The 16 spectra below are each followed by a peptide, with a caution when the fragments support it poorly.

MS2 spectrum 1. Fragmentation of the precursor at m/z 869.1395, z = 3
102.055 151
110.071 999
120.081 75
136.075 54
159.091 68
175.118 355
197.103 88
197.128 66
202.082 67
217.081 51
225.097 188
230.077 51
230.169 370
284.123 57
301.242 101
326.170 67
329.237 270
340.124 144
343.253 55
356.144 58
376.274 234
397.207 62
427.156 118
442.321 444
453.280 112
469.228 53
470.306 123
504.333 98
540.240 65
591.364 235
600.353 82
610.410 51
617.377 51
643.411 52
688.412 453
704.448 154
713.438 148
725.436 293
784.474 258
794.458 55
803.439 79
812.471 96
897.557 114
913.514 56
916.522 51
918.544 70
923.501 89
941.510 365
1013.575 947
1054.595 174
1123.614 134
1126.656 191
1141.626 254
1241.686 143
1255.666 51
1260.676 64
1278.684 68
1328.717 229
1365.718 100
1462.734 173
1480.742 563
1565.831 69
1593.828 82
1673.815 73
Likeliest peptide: [+229.1629]-LQELALNDEVSNMDVLSQK[+229.1629] with an M+1 precursor
Estimated confidence: probable
Competing matches: none found
Theoretical neutral mass: 2603.3882 Da; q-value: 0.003; Precursor neutral mass: 2604.397 Da (M+1 peak); Order not shown by the fragments: Q2-E3, N7-E9, V10-M13, D14-V15
Marked peaks:
102.055,E immonium
230.169,intact tag
343.253,b1
376.274,y1
504.333,y2
591.364,y3
600.353,b3
704.448,y4
713.438,b4
784.474,b5
897.557,b6
918.544,y6
1255.666,b9

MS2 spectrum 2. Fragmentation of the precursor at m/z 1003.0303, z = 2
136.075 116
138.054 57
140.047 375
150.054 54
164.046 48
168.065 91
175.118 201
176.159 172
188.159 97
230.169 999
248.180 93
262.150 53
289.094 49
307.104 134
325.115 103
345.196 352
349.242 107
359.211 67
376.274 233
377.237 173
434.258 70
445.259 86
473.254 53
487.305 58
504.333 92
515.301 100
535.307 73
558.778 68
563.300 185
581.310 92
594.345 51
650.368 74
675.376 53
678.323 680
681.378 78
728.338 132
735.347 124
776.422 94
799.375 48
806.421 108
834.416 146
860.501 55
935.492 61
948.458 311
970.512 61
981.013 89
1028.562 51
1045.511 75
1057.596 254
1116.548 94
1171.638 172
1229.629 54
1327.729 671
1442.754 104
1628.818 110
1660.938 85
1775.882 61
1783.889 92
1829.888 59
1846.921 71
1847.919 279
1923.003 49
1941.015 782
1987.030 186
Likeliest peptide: [+229.1629]-FGEN[+0.9840]GVNPALTTALQSR
Estimated confidence: confident
Competing matches: none found
Theoretical neutral mass: 2004.0479 Da; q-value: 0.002; Precursor neutral mass: 2004.046 Da; Order not shown by the fragments: T12-Q15
Marked peaks:
175.118,y1
230.169,intact tag
262.150,y2
349.242,a1
377.237,b1
434.258,b2
445.259,y8++
535.307,a3
563.300,b3
675.376,y6
678.323,b4
735.347,b5
776.422,y7
806.421,a6
834.416,b6
948.458,b7
1045.511,b8
1057.596,y10
1116.548,b9
1171.638,y11
1229.629,b10
1327.729,y13
1442.754,y14
1628.818,y16

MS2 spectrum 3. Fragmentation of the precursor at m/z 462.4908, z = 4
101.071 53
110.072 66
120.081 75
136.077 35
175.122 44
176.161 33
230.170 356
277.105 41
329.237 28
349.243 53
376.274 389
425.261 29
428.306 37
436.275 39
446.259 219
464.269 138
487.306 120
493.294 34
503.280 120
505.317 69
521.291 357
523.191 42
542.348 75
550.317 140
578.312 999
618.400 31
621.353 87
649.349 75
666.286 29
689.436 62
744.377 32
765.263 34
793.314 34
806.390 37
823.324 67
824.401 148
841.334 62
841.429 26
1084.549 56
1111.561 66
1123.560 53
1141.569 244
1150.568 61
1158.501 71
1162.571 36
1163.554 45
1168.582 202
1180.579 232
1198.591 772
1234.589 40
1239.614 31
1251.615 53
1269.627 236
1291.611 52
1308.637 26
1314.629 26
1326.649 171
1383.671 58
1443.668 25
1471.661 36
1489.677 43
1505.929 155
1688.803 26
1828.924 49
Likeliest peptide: not identified
Precursor neutral mass: 1845.934 Da

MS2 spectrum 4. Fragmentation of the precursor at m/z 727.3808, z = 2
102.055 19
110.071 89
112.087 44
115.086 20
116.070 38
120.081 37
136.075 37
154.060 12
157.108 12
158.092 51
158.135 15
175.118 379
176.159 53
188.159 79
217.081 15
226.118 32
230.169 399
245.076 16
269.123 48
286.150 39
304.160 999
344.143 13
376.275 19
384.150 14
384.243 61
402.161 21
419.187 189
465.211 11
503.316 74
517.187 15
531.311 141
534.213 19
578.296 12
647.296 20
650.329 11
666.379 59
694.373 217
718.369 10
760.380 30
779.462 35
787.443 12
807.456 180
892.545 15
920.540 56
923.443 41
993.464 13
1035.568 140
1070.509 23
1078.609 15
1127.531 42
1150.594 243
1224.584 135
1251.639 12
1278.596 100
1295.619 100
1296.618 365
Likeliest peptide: [+229.1629]-PGFYLLDDER
Estimated confidence: confident
Competing matches: none found
Theoretical neutral mass: 1452.7452 Da; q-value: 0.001; Precursor neutral mass: 1452.747 Da; Order not shown by the fragments: none
Marked peaks:
102.055,E immonium
112.087,R-NH3 immonium
120.081,F immonium
136.075,Y immonium
157.108,y1-H2O
158.092,y1-NH3
175.118,y1
217.081,internal DE-CO
230.169,intact tag
245.076,internal DE
286.150,y2-H2O
304.160,y2
344.143,internal LDD
384.243,b2
402.161,y3-NH3
419.187,y3
503.316,a3
517.187,y4-NH3
531.311,b3
534.213,y4
647.296,y5
666.379,a4
694.373,b4
718.369,precursor-H2O++
760.380,y6
779.462,a5
807.456,b5
892.545,a6
920.540,b6
923.443,y7
1035.568,b7
1070.509,y8
1127.531,y9
1150.594,b8

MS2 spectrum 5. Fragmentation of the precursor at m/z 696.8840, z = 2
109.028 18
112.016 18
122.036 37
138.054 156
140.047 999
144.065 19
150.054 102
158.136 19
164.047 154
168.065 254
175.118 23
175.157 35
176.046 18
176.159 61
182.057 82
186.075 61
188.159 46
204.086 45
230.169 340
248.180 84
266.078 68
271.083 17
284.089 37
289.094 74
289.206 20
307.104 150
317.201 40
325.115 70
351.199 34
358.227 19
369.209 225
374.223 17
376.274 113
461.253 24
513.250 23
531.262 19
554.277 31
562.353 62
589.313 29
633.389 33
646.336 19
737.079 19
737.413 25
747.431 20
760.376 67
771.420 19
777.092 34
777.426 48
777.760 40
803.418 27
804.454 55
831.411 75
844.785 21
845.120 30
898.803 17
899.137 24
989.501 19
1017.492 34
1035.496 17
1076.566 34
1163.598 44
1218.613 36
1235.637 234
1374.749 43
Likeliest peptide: [+229.1629]-SGSQGNAWK[+229.1629]
Estimated confidence: probable
Competing matches: none found
Theoretical neutral mass: 1391.7563 Da; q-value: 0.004; Precursor neutral mass: 1391.753 Da; Termini: one end was not made by the enzyme; Order not shown by the fragments: none
Marked peaks:
230.169,intact tag
289.206,a1
317.201,b1
374.223,b2
376.274,y1
461.253,b3
562.353,y2
589.313,b4
633.389,y3
646.336,b5
747.431,y4
760.376,b6
803.418,a7
804.454,y5
831.411,b7
989.501,a8
1017.492,b8
1076.566,y8

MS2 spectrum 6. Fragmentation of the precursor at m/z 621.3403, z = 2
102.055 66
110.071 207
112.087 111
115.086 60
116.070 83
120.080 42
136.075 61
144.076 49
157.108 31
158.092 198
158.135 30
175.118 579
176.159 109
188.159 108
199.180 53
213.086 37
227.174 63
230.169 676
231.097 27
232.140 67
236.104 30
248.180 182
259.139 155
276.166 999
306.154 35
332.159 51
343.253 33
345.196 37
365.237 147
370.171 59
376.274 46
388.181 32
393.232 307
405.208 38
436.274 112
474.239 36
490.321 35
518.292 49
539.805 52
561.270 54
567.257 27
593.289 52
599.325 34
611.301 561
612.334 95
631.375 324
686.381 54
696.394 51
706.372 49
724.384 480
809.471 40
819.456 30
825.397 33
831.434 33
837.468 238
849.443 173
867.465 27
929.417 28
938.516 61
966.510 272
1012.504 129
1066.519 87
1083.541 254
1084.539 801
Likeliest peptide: [+229.1629]-YW[+31.9898]LIETR
Estimated confidence: probable
Competing matches: none found
Theoretical neutral mass: 1240.6655 Da; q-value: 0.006; Precursor neutral mass: 1240.666 Da; Order not shown by the fragments: none
Marked peaks:
102.055,E immonium
112.087,R-NH3 immonium
136.075,Y immonium
157.108,y1-H2O
158.092,y1-NH3
175.118,y1
199.180,internal LI-CO
213.086,internal ET-H2O
227.174,internal LI
230.169,intact tag
231.097,internal ET
259.139,y2-NH3
276.166,y2
332.159,internal W[+31.9898]L
365.237,a1
388.181,y3-NH3
393.232,b1
405.208,y3
518.292,y4
593.289,b2-H2O
611.301,b2
612.334,precursor-H2O++
631.375,y5
696.394,a3
706.372,b3-H2O
724.384,b3
809.471,a4
819.456,b4-H2O
831.434,y6-H2O
837.468,b4
849.443,y6
938.516,a5
966.510,b5

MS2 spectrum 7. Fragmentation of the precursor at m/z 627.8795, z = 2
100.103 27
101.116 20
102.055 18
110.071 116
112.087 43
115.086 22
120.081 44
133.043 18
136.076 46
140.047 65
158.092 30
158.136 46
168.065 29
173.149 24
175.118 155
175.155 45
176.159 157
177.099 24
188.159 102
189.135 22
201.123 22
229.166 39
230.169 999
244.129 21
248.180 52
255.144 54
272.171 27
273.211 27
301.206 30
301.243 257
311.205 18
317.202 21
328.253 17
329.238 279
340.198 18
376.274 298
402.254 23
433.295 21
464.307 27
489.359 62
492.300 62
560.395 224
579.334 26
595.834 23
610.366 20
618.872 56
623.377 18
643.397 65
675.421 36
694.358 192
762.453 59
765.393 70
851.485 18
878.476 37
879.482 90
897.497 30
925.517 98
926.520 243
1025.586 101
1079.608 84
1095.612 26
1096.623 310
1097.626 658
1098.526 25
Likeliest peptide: [+229.1629]-VYSDALK[+229.1629] with an M+1 precursor
Estimated confidence: confident
Competing matches: none found
Theoretical neutral mass: 1252.7433 Da; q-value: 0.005; Precursor neutral mass: 1253.744 Da (M+1 peak); Order not shown by the fragments: none
Marked peaks:
136.076,Y immonium
230.169,intact tag
301.243,a1
329.238,b1
376.274,y1
464.307,a2
489.359,y2
492.300,b2
560.395,y3
579.334,b3
675.421,y4
694.358,b4
762.453,y5
765.393,b5
878.476,b6
879.482,b6 13C
925.517,y6
926.520,y6 13C

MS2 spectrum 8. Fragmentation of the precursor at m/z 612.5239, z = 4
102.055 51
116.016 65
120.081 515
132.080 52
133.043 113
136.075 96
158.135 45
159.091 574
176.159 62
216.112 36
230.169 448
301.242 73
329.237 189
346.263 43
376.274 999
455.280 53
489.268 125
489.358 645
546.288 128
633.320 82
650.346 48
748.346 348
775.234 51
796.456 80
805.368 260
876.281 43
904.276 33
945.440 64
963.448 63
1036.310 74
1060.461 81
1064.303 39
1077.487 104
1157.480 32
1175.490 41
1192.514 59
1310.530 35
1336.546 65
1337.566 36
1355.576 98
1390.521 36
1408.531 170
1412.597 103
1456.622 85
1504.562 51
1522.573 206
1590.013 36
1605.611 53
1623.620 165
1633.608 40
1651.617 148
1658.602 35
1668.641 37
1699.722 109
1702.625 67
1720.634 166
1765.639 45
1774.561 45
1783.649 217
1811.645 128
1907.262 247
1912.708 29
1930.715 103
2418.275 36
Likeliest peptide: [+229.1629]-VC[+57.0215]GSDGWTYDNEC[+57.0215]FLK[+229.1629] + a calcium ion in place of two protons (+37.947 Da) (site open)
Estimated confidence: probable
Competing matches: none found
Precursor neutral mass: 2446.066 Da
Marked peaks:
102.055,E immonium
120.081,F immonium
133.043,C(cam) immonium
136.075,Y immonium
159.091,W immonium
230.169,intact tag
301.242,a1
329.237,b1
376.274,y1
489.268,b2
489.358,y2
546.288,b3
633.320,b4
748.346,b5
796.456,y4
805.368,b6
1175.490,y7-NH3
1192.514,y7
1337.566,y8-H2O
1355.576,y8
1390.521,b10-H2O
1408.531,b10
1456.622,y9
1504.562,b11-H2O
1522.573,b11
1623.620,a12
1633.608,b12-H2O
1651.617,b12
1699.722,y11
1783.649,a13
1811.645,b13

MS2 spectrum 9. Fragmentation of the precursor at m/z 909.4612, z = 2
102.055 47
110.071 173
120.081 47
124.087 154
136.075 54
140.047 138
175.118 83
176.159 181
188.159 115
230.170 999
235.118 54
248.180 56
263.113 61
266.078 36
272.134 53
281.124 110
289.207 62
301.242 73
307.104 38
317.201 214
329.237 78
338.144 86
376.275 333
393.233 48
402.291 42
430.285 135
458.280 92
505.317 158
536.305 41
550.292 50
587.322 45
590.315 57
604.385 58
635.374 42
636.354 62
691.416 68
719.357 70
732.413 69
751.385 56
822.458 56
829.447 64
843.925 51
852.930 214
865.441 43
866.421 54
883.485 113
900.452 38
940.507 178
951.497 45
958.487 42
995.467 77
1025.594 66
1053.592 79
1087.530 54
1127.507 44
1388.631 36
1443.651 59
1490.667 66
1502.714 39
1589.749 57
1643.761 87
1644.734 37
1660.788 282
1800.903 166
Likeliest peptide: [+229.1629]-SLC[+57.0215]EFEMSVEK[+229.1629] with an M+1 precursor
Estimated confidence: probable
Competing matches: none found
Theoretical neutral mass: 1815.9153 Da; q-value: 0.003; Precursor neutral mass: 1816.908 Da (M+1 peak); Order not shown by the fragments: none
Marked peaks:
102.055,E immonium
120.081,F immonium
230.170,intact tag
289.207,a1
317.201,b1
376.275,y1
402.291,a2
430.285,b2
505.317,y2
590.315,b3
604.385,y3
691.416,y4
719.357,b4
822.458,y5
866.421,b5
900.452,precursor-NH3++
951.497,y6
995.467,b6

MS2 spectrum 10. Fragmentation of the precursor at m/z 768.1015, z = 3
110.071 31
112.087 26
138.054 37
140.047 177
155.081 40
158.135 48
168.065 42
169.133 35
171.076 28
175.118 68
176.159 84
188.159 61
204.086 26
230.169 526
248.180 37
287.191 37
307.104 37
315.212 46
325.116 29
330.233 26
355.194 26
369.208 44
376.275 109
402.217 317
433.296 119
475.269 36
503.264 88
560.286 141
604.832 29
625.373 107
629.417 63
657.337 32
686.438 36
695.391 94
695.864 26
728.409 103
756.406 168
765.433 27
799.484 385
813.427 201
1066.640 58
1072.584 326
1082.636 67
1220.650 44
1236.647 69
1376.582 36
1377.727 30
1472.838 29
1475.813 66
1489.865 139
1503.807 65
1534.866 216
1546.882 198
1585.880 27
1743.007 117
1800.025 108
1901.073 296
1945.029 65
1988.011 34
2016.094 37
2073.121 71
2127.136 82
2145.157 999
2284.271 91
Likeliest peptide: [+229.1629]-GDTGPVGPP[+15.9949]GRPGLP[+15.9949]GPVGK[+229.1629]
Estimated confidence: unlikely
Competing matches: [+229.1629]-GDTGPVGPPGRP[+15.9949]GLP[+15.9949]GPVGK[+229.1629] - unlikely
The peaks do not settle the modification site.
Precursor neutral mass: 2301.283 Da
Marked peaks, assuming the first:
112.087,R-NH3 immonium
155.081,internal GP
171.076,internal P[+15.9949]G
230.169,intact tag
287.191,b1
315.212,y4++
355.194,internal TGPV
376.275,y1
402.217,b2
433.296,y2
475.269,a3
503.264,b3
560.286,b4
629.417,y4
657.337,b5
686.438,y5
695.864,b13++
728.409,a6
756.406,b6
765.433,y14-NH3++
799.484,y6
813.427,b7
1066.640,y9
1236.647,b11
1472.838,y13-NH3
1475.813,a14
1489.865,y13
1503.807,b14
1546.882,y14
1743.007,y16
1800.025,y17
1901.073,y18
2016.094,y19

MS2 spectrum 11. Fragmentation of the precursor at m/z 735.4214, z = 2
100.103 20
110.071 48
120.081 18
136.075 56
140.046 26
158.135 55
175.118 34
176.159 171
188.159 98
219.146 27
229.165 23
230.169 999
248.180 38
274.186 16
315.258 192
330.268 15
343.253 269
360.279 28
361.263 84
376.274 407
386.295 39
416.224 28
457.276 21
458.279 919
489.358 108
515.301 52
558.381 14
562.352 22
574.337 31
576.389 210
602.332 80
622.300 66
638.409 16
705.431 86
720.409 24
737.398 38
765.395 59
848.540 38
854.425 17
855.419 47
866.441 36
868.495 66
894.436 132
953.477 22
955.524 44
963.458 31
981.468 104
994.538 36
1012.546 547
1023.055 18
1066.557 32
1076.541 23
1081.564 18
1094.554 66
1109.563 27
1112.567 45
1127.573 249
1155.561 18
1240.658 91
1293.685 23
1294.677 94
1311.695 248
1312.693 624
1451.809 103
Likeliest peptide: [+229.1629]-LN[+0.9840]GSYESLK[+229.1629]
Estimated confidence: probable
Competing matches: none found
Theoretical neutral mass: 1468.8179 Da; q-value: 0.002; Precursor neutral mass: 1468.828 Da; Order not shown by the fragments: none
Marked peaks:
136.075,Y immonium
230.169,intact tag
315.258,a1
343.253,b1
376.274,y1
458.279,b2
489.358,y2
515.301,b3
558.381,y3-H2O
574.337,a4
576.389,y3
602.332,b4
705.431,y4
737.398,a5
765.395,b5
866.441,a6
868.495,y5
894.436,b6
953.477,a7
955.524,y6
963.458,b7-H2O
981.468,b7
994.538,y7-H2O
1012.546,y7
1066.557,a8
1076.541,b8-H2O
1094.554,b8
1109.563,y8-H2O
1127.573,y8

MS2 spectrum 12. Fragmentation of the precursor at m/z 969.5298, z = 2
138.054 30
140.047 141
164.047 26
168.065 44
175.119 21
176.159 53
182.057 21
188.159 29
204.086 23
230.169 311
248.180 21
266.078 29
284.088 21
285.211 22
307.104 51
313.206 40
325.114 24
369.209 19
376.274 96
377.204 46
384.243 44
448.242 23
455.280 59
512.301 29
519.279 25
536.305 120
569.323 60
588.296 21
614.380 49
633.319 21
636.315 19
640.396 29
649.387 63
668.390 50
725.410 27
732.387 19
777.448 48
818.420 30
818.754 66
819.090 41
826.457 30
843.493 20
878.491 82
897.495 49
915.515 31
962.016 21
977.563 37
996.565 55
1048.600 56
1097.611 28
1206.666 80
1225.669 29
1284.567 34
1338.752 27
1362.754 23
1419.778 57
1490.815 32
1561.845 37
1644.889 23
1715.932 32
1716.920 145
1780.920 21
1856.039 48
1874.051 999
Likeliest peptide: [+229.1629]-M[+15.9949]AAGGVGTAVTQIC[+57.0215]K[+229.1629]
Estimated confidence: confident
Competing matches: none found
Theoretical neutral mass: 1937.0480 Da; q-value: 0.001; Precursor neutral mass: 1937.045 Da; Termini: one end was not made by the enzyme; Order not shown by the fragments: G7-T8
Marked peaks:
230.169,intact tag
376.274,y1
377.204,b1
384.243,b2-CH4SO
448.242,b2
455.280,b3-CH4SO
512.301,b4-CH4SO
519.279,b3
536.305,y2
569.323,b5-CH4SO
633.319,b5
649.387,y3
668.390,b6-CH4SO
725.410,b7-CH4SO
732.387,b6
777.448,y4
826.457,b8-CH4SO
878.491,y5
897.495,b9-CH4SO
977.563,y6
996.565,b10-CH4SO
1048.600,y7
1097.611,b11-CH4SO
1206.666,y9
1225.669,b12-CH4SO
1338.752,b13-CH4SO
1362.754,y11
1419.778,y12
1490.815,y13
1561.845,y14

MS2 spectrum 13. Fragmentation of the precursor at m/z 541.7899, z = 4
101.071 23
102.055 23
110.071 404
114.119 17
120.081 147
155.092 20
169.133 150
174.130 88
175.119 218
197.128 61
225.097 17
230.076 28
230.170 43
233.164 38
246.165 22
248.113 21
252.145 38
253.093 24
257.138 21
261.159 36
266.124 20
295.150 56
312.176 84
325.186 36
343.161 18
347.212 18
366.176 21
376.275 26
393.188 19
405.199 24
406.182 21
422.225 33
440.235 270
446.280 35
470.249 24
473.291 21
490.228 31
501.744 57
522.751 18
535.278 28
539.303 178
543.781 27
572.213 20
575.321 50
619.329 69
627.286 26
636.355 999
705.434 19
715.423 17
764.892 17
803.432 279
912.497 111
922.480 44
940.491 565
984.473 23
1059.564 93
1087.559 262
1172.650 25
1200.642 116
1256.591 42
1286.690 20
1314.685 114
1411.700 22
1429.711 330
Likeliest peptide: unassigned
Precursor neutral mass: 2163.130 Da

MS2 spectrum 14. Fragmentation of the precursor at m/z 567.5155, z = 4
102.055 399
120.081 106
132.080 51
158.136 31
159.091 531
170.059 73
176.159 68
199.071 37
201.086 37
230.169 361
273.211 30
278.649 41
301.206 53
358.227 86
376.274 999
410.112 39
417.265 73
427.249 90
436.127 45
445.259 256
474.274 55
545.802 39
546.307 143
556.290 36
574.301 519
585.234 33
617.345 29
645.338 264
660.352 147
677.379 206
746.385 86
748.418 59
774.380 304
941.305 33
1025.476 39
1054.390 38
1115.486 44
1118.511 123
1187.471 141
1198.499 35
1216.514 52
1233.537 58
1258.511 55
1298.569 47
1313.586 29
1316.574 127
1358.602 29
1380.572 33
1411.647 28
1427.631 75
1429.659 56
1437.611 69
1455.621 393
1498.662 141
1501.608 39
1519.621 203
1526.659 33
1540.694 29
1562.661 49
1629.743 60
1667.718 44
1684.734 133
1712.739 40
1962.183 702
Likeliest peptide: [+229.1629]-AGSEAEIM[+15.9949]DAFNAWDK[+229.1629], carrying a calcium ion in place of two protons (+37.947 Da) at an undetermined site
Estimated confidence: probable
Competing matches: none found
Precursor neutral mass: 2266.033 Da
Marked peaks:
102.055,E immonium
120.081,F immonium
159.091,W immonium
201.086,internal EA
230.169,intact tag
273.211,a1
301.206,b1
358.227,b2
376.274,y1
417.265,a3
427.249,b3-H2O
445.259,b3
474.274,y2-NH3
546.307,a4
556.290,b4-H2O
574.301,b4
617.345,a5
645.338,b5
660.352,y3-NH3
677.379,y3
746.385,a6
748.418,y4
774.380,b6
1187.471,b9
1216.514,y8-NH3
1233.537,y8
1258.511,b10
1316.574,y9-CH4SO
1380.572,y9
1429.659,y10-CH4SO
1455.621,b12-CH4SO
1501.608,b12-H2O
1519.621,b12
1526.659,b13-CH4SO
1629.743,y12-CH4SO
1712.739,b14-CH4SO

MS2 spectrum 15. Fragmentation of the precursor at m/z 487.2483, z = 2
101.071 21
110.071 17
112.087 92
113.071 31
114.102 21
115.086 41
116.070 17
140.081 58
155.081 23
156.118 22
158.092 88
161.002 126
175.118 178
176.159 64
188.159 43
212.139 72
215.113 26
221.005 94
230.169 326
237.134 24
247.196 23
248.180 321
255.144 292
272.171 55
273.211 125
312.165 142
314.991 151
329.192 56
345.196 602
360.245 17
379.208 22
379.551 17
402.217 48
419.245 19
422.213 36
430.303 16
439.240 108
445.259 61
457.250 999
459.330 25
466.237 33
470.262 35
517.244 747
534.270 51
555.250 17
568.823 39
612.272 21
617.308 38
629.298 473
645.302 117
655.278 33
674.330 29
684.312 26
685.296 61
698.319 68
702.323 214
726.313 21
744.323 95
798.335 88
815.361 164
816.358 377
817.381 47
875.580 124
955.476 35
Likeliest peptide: [+229.1629]-N[+0.9840]GDQGPR
Estimated confidence: confident
Competing matches: none found
Theoretical neutral mass: 972.4828 Da; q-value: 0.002; Precursor neutral mass: 972.482 Da; Order not shown by the fragments: none
Marked peaks:
101.071,Q immonium
112.087,R-NH3 immonium
155.081,internal GP
158.092,y1-NH3
175.118,y1
230.169,intact tag
255.144,y2-NH3
272.171,y2
312.165,y3-NH3
329.192,y3
345.196,b1
402.217,b2
439.240,y4-H2O
457.250,y4
517.244,b3
555.250,y5-NH3
612.272,y6-NH3
617.308,a4
629.298,y6
645.302,b4
674.330,a5
684.312,b5-H2O
685.296,b5-NH3
702.323,b5

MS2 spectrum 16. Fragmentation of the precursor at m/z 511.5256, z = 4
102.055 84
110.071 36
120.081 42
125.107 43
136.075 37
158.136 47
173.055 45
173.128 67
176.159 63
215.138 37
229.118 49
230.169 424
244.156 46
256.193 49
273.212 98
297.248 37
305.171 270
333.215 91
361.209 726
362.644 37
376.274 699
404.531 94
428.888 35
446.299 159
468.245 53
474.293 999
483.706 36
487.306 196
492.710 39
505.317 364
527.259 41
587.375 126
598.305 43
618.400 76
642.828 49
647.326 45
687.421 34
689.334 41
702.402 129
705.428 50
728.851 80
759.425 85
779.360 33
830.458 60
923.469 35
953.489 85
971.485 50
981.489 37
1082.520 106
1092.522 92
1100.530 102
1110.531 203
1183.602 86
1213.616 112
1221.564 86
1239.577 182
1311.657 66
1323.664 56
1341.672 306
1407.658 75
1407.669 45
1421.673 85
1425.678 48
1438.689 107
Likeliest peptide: [+229.1629]-MIIDGALEEVSLEK[+229.1629] plus a calcium ion in place of two protons (+37.947 Da), site not determined
Estimated confidence: probable
Competing matches: none found
Precursor neutral mass: 2042.073 Da
Marked peaks:
102.055,E immonium
173.055,internal DG
229.118,internal ID
230.169,intact tag
244.156,y2-H2O++
333.215,a1
361.209,b1
376.274,y1
446.299,a2
474.293,b2
487.306,y2-H2O
505.317,y2
587.375,b3
598.305,y8-H2O++
618.400,y3
642.828,y9++
687.421,y4-H2O
702.402,b4
705.428,y4
728.851,y11++
759.425,b5
830.458,b6
1082.520,y7-H2O
1092.522,b8-H2O
1100.530,y7
1110.531,b8
1213.616,y8
1221.564,b9-H2O
1239.577,b9
1323.664,y10-H2O
1341.672,y10
1407.669,b11-H2O
1425.678,b11
1438.689,y11-H2O

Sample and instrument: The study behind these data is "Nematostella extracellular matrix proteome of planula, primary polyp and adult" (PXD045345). The sample derives from Nematostella vectensis. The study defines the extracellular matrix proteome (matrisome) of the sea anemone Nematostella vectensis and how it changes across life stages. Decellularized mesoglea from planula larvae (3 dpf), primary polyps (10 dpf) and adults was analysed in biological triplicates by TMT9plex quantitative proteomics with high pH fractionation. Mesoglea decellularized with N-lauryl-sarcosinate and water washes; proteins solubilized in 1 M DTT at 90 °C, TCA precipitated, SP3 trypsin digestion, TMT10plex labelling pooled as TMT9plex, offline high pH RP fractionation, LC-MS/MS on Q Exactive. Protease for the digest: trypsin. Mass spectrometer: Q Exactive.